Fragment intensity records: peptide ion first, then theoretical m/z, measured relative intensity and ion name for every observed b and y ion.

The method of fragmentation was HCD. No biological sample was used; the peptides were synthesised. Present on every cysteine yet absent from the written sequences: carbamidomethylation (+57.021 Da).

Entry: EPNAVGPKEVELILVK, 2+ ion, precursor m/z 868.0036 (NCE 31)
picco 147.113: 0.90 (y1),
picco 227.103: 0.10 (b2),
picco 246.181: 0.87 (y2),
picco 341.146: 0.12 (b3),
picco 359.265: 0.63 (y3),
picco 412.183: 0.37 (b4),
picco 472.349: 0.18 (y4),
picco 511.251: 0.34 (b5),
picco 568.273: 0.10 (b6),
picco 575.791: 0.16 (b11^2),
picco 585.433: 0.16 (y5),
picco 612.882: 0.22 (y11^2),
picco 632.333: 0.65 (b12^2),
picco 662.416: 0.13 (y12^2),
picco 688.875: 0.28 (b13^2),
picco 697.935: 0.24 (y13^2),
picco 714.476: 0.09 (y6),
picco 745.417: 0.09 (b14^2),
picco 754.956: 0.10 (y14^2),
picco 793.420: 0.03 (b8),
picco 794.951: 0.03 (b15^2),
picco 803.482: 0.51 (y15^2),
picco 813.544: 0.09 (y7),
picco 942.587: 0.09 (y8),
picco 1150.574: 0.19 (b11),
picco 1167.735: 0.31 (y10),
picco 1224.756: 1.00 (y11),
picco 1263.658: 0.47 (b12),
picco 1323.825: 0.22 (y12),
picco 1376.742: 0.41 (b13),
picco 1394.862: 0.07 (y13),
picco 1489.826: 0.19 (b14),
picco 1508.905: 0.07 (y14),
picco 1588.895: 0.07 (b15)

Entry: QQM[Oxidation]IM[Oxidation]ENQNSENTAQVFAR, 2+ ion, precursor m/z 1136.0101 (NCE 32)
picco 175.119: 0.44 (y1),
picco 246.156: 0.41 (y2),
picco 257.124: 0.17 (b2),
picco 393.224: 1.00 (y3),
picco 404.160: 0.16 (b3),
picco 492.293: 0.52 (y4),
picco 517.244: 0.10 (b4),
picco 620.352: 0.53 (y5),
picco 691.389: 0.30 (y6),
picco 792.436: 0.28 (y7),
picco 906.479: 0.50 (y8),
picco 1035.522: 0.29 (y9),
picco 1122.554: 0.64 (y10),
picco 1236.597: 0.69 (y11),
picco 1364.655: 0.45 (y12),
picco 1478.698: 0.59 (y13),
picco 1607.741: 0.44 (y14),
picco 1754.776: 0.12 (y15)

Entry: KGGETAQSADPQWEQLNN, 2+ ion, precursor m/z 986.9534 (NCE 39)
picco 133.061: 0.17 (y1),
picco 186.124: 0.02 (b2),
picco 243.145: 0.08 (b3),
picco 247.104: 0.33 (y2),
picco 360.188: 0.07 (y3),
picco 372.188: 0.15 (b4),
picco 473.235: 0.12 (b5),
picco 488.246: 0.02 (y4),
picco 521.744: 0.02 (b11^2),
picco 544.273: 0.22 (b6),
picco 585.773: 0.02 (b12^2),
picco 672.331: 0.26 (b7),
picco 678.813: 0.06 (b13^2),
picco 743.334: 0.03 (b14^2),
picco 759.363: 0.10 (b8),
picco 830.400: 0.21 (b9),
picco 945.427: 1.00 (b10),
picco 1042.480: 0.03 (b11),
picco 1170.539: 0.29 (b12),
picco 1356.618: 0.02 (b13)

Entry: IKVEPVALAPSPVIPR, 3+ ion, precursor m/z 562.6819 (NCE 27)
picco 242.186: 0.02 (b2),
picco 272.172: 0.04 (y2),
picco 291.192: 0.38 (y5^2),
picco 334.708: 0.04 (y6^2),
picco 369.231: 0.09 (b7^2),
picco 383.235: 0.51 (y7^2),
picco 385.256: 0.03 (y3),
picco 418.753: 0.07 (y8^2),
picco 425.773: 0.15 (b8^2),
picco 461.292: 0.07 (b9^2),
picco 470.297: 0.03 (b4),
picco 484.324: 0.04 (y4),
picco 581.377: 0.41 (y5),
picco 666.419: 0.04 (b6),
picco 668.409: 0.13 (y6),
picco 737.456: 0.37 (b7),
picco 765.462: 1.00 (y7),
picco 836.499: 0.10 (y8),
picco 850.540: 0.30 (b8),
picco 921.577: 0.34 (b9),
picco 949.583: 0.01 (y9),
picco 1105.662: 0.02 (b11)

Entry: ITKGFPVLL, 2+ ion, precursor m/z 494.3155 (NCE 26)
picco 132.102: 0.34 (y1),
picco 245.186: 0.61 (y2),
picco 322.692: 0.08 (b6^2),
picco 372.226: 0.11 (b7^2),
picco 428.768: 0.09 (b8^2),
picco 441.307: 0.12 (y4),
picco 547.324: 0.10 (b5),
picco 644.377: 0.05 (b6),
picco 743.445: 1.00 (b7),
picco 773.492: 0.09 (y7),
picco 856.529: 0.28 (b8),
picco 874.540: 0.09 (y8)

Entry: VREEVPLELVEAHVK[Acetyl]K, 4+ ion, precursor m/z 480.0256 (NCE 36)
picco 147.113: 0.07 (y1),
picco 256.177: 0.04 (b2),
picco 257.635: 0.02 (b4^2),
picco 277.176: 0.04 (y4^2),
picco 312.695: 0.05 (y5^2),
picco 317.218: 0.20 (y2),
picco 355.695: 0.03 (b6^2),
picco 377.216: 0.03 (y6^2),
picco 385.219: 0.06 (b3),
picco 416.287: 0.13 (y3),
picco 426.751: 0.08 (y7^2),
picco 435.591: 0.04 (y11^3),
picco 483.293: 0.06 (y8^2),
picco 514.262: 1.00 (b4),
picco 547.814: 0.04 (y9^2),
picco 553.346: 0.14 (y4),
picco 604.356: 0.04 (y10^2),
picco 613.330: 0.70 (b5),
picco 624.383: 0.17 (y5),
picco 753.425: 0.25 (y6),
picco 823.467: 0.03 (b7),
picco 852.494: 0.16 (y7),
picco 952.510: 0.02 (b8),
picco 965.578: 0.08 (y8),
picco 1094.620: 0.04 (y9)

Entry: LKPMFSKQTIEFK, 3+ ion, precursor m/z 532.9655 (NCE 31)
picco 147.113: 0.06 (y1),
picco 242.186: 0.13 (b2),
picco 294.181: 0.17 (y2),
picco 423.224: 0.03 (y3),
picco 447.258: 0.01 (y7^2),
picco 490.774: 0.01 (y8^2),
picco 536.308: 0.03 (y4),
picco 564.308: 0.10 (y9^2),
picco 629.829: 0.10 (y10^2),
picco 637.356: 0.06 (y5),
picco 678.355: 1.00 (y11^2),
picco 742.403: 0.03 (y12^2),
picco 765.414: 0.06 (y6),
picco 893.509: 0.03 (y7),
picco 980.541: 0.06 (y8),
picco 1127.609: 0.10 (y9),
picco 1258.650: 0.02 (y10)